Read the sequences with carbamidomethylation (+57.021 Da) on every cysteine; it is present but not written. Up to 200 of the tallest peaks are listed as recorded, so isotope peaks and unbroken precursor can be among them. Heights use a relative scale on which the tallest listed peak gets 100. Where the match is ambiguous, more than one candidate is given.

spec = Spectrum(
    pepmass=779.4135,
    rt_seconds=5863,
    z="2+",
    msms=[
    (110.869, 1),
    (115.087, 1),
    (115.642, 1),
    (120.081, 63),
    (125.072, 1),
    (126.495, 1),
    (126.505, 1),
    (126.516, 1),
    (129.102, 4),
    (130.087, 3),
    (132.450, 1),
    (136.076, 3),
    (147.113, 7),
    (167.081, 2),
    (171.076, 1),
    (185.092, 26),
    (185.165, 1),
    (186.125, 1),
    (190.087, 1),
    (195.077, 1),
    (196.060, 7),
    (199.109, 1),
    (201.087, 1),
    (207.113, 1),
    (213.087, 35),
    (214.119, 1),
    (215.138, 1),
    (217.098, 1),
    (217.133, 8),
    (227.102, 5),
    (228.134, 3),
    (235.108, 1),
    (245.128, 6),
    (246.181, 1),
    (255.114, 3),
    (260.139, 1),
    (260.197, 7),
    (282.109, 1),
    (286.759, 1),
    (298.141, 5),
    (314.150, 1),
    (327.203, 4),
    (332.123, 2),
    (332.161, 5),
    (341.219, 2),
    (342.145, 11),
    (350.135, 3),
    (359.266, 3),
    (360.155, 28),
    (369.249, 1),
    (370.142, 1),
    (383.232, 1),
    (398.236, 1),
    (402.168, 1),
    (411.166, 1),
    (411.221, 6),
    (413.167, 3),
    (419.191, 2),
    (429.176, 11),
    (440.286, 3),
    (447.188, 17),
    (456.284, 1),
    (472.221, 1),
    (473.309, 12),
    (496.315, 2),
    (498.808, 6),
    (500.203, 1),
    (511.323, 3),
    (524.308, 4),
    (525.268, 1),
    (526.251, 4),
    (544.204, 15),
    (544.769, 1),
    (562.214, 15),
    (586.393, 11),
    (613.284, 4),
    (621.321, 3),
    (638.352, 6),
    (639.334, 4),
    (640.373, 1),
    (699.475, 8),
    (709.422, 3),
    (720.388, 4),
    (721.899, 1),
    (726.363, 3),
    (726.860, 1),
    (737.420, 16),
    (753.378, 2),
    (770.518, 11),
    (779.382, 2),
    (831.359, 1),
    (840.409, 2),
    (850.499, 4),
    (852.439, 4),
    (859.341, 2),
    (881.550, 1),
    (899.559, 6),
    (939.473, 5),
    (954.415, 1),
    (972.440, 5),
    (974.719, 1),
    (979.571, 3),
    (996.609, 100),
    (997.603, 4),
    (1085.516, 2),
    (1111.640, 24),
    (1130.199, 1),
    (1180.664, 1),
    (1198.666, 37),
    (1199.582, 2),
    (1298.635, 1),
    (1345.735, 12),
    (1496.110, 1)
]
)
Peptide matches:
  DPFSDPEALLNVIK - high, 99%
Mods: none
Precursor mass error: +2.5 ppm
Bond coverage: 13 of 13
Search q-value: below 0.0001
Protein: F-box domain-containing protein (SMACR_02533, A0A8S8ZLJ6)
Position in protein: 235-248
Organism: Sordaria macrospora
Residues the ladder does not order: none
Marked peaks: 996.609 = y9; 120.081 = Imm-F; 1198.666 = y11; 213.087 = b2; 360.155 = b3; 185.092 = a2; 1111.640 = y10; 447.188 = b4; 544.204 = b5-H2O; 562.214 = b5; 473.309 = y4; 1345.735 = y12; 586.393 = y5; 770.518 = y7; 429.176 = b4-H2O; 342.145 = b3-H2O; 217.133 = int PF-CO; 699.475 = y6; 147.113 = y1; 260.197 = y2; 899.559 = y8; 245.128 = int PF; 638.352 = int PEALLN; 498.808 = y9++; 411.221 = int PEAL; 227.102 = int PE; 298.141 = int PEA; 972.440 = b9; 332.161 = a3; 327.203 = int LNV; 129.102 = y1-H2O; 524.308 = int PEALL; 413.167 = int DPEA; 130.087 = y1-NH3; 350.135 = int FSD; 440.286 = int LLNV; 979.571 = y9-NH3; 359.266 = y3; 228.134 = int LN; 859.341 = b8; 332.123 = int FSD-H2O; 1085.516 = b10; 341.219 = int LLN; 419.191 = a4; 456.284 = y4-NH3; 235.108 = int FS; 199.109 = int PE-CO; 954.415 = b9-H2O; 214.119 = int NV; 1180.664 = y11-H2O; 1298.635 = b12; 207.113 = int FS-CO; 721.899 = y13++; 881.550 = y8-H2O; 195.077 = b2-H2O; 831.359 = a8; 217.098 = int FS-H2O; 186.125 = int NV-CO; 201.087 = int EA

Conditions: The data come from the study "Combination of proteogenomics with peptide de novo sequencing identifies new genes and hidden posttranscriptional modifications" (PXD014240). Taxonomy: Sordaria macrospora. Conditions of this sample: strain: R19027 (wild type); genotype: wild type; genome: PRJNA391581; material: mycelium; time: 7 days; medium: BMM liquid medium; method: trypsin digestion, pH 8. Digestion was done with trypsin.